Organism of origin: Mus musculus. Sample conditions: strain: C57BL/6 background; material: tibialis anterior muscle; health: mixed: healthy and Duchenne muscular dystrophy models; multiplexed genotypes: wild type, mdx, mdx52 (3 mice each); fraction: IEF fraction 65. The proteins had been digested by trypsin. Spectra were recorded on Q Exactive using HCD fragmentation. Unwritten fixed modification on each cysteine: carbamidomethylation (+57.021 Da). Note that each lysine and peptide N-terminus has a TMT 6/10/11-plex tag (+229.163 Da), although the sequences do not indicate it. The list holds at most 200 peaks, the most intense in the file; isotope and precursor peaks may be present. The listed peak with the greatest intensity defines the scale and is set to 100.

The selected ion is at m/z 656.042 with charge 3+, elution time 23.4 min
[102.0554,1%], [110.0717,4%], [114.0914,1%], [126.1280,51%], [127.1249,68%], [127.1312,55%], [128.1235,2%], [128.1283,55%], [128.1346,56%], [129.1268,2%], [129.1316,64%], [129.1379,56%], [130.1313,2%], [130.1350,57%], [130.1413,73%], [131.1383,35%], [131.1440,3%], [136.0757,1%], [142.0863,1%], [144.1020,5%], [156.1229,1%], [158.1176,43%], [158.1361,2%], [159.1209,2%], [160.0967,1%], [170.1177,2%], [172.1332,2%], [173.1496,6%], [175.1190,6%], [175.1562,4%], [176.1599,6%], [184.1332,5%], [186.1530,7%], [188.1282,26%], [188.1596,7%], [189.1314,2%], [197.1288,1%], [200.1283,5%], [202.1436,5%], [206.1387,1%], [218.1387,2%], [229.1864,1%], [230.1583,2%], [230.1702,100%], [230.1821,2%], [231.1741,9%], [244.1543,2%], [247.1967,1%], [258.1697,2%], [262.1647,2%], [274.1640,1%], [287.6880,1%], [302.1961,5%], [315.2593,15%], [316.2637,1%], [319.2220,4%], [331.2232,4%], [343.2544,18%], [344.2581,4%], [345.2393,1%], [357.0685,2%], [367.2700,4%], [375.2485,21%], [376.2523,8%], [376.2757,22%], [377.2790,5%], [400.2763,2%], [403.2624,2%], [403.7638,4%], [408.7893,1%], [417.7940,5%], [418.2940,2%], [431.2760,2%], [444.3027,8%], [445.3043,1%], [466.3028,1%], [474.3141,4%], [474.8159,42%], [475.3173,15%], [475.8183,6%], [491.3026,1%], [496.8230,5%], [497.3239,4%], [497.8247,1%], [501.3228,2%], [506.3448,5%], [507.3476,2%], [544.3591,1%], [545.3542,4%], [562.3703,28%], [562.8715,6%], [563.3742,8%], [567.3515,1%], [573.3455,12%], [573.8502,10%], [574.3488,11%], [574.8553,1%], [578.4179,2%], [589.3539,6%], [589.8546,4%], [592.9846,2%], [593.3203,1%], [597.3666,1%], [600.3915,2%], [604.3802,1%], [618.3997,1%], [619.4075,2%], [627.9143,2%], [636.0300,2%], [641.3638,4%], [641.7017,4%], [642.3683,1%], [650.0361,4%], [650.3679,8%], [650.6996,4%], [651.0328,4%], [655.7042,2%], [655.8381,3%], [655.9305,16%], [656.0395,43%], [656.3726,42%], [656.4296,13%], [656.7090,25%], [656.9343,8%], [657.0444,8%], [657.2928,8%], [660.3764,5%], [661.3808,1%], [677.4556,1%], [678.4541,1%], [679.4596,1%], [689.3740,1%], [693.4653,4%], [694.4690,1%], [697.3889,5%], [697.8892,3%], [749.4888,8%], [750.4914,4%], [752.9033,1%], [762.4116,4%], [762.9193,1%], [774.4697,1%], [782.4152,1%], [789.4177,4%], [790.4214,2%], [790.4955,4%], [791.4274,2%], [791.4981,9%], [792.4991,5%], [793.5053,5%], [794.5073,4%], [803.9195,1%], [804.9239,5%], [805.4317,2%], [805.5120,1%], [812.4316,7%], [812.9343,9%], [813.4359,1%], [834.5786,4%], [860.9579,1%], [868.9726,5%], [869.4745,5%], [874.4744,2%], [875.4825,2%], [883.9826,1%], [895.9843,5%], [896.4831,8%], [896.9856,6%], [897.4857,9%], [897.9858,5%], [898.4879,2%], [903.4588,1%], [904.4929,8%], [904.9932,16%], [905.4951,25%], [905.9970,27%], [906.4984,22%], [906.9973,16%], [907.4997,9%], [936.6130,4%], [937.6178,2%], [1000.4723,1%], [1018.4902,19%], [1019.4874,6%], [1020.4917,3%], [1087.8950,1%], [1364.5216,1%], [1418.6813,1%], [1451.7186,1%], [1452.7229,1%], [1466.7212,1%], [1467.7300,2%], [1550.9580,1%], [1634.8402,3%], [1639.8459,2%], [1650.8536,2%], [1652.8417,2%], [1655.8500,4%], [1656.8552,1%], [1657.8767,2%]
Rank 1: LTESENDNTKK
Reliability: almost certain
Could also be: none found
Protein: PDZ and LIM domain protein 5 (Pdlim5, Q8CI51)
Position in protein: 295-305
Organism: Mus musculus
Observed mass: 1965.104 Da
Order taken from the database: none
Matched peaks:
* 376.2757 = y1
* 367.2700 = y2++
* 834.5786 = y3
* 417.7940 = y3++
* 474.8159 = y4++
* 589.3539 = y6++
* 697.3889 = y8++
* 812.4316 = y10++
* 343.2544 = b1
* 444.3027 = b2
* 573.3455 = b3
* 660.3764 = b4
* 789.4177 = b5
* 903.4588 = b6
* 1018.4902 = b7
* 408.7893 = y3-H2O++
* 466.3028 = y4-NH3++
* 752.9033 = y9-H2O++
* 803.9195 = y10-NH3++
* 1000.4723 = b7-H2O
* 315.2593 = a1
* 545.3542 = a3
* 650.0361 = p-H2O+++
* 650.3679 = p-NH3+++
* 656.0395 = p+++
* 102.0554 = imm. E
* 230.1702 = intact tag
* 126.1280 = reporter
* 127.1249 = reporter
* 127.1312 = reporter
* 128.1235 = reporter
* 128.1283 = reporter
* 128.1346 = reporter
* 129.1268 = reporter
* 129.1316 = reporter
* 129.1379 = reporter
* 130.1313 = reporter
* 130.1350 = reporter
* 130.1413 = reporter
* 131.1383 = reporter
* 131.1440 = reporter
* 231.1741 = intact tag 13C
* 316.2637 = a1 13C
* 344.2581 = b1 13C
* 377.2790 = y1 13C
* 418.2940 = y3++ 13C
* 445.3043 = b2 13C
* 475.3173 = y4++ 13C
* 475.8183 = y4++ 13C2
* 589.8546 = y6++ 13C
* 650.6996 = p-NH3+++ 13C
* 651.0328 = p-NH3+++ 13C2
* 656.3726 = p+++ 13C
* 656.7090 = p+++ 13C2
* 657.0444 = p+++ 13C3
* 661.3808 = b4 13C
* 697.8892 = y8++ 13C
* 790.4214 = b5 13C
* 791.4274 = b5 13C2
* 812.9343 = y10++ 13C
* 813.4359 = y10++ 13C2
* 1019.4874 = b7 13C
* 1020.4917 = b7 13C2